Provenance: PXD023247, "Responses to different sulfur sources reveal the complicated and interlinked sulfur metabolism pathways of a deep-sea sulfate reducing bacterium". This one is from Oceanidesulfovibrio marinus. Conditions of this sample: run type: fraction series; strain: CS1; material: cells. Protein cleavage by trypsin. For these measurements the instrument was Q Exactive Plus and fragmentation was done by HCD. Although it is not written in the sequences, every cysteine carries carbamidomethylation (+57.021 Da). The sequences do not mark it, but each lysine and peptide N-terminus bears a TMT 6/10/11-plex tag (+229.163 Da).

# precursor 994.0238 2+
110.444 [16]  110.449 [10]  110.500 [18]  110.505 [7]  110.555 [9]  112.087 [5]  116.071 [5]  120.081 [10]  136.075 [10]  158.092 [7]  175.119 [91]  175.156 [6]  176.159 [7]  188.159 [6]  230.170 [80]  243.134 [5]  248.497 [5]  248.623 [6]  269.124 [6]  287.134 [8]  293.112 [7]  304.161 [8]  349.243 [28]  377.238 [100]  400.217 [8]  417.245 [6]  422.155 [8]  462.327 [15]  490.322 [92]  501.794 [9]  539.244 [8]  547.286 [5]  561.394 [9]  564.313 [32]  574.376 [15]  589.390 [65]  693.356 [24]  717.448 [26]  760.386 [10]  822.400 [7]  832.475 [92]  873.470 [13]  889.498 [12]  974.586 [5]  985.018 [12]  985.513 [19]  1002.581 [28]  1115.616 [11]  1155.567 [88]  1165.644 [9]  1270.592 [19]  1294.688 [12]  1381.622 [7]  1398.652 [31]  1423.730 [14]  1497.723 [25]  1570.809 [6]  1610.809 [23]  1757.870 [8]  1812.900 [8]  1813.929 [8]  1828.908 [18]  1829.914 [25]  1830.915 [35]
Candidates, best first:
  FLVQDGIYEEFLER: confident, 99%
Modifications: only the fixed ones; Calculated mass: 1986.0301 Da; Error: +1.5 ppm; Explained intensity: 80%; Bonds covered: 13 of 13; Protein: NAD-dependent succinate-semialdehyde dehydrogenase (E8L03_07105, A0ABX6NEH9); Stretches of unproven order: none
Matched peaks:
377.238  b(1)
490.322  b(2)
832.475  b(5)
175.119  y(1)
1155.567  y(9)
230.170  intact tag
589.390  b(3)
564.313  y(4)
1398.652  y(11)
1002.581  b(7)
349.243  a(1)
717.448  b(4)
1497.723  y(12)
693.356  y(5)
1610.809  y(13)
985.513  precursor-NH3²⁺
1270.592  y(10)
462.327  a(2)
1423.730  b(10)
1294.688  b(9)
889.498  b(6)
985.018  precursor-H2O²⁺
136.075  Y immonium
120.081  F immonium
561.394  a(3)
1165.644  b(8)
287.134  y(2)-NH3
400.217  y(3)-NH3
304.161  y(2)
422.155  int(YEE)
1381.622  y(11)-NH3
293.112  int(YE)
822.400  y(6)
158.092  y(1)-NH3
417.245  y(3)
1570.809  b(11)
547.286  y(4)-NH3
112.087  R-NH3 immonium
243.134  int(LE)
974.586  a(7)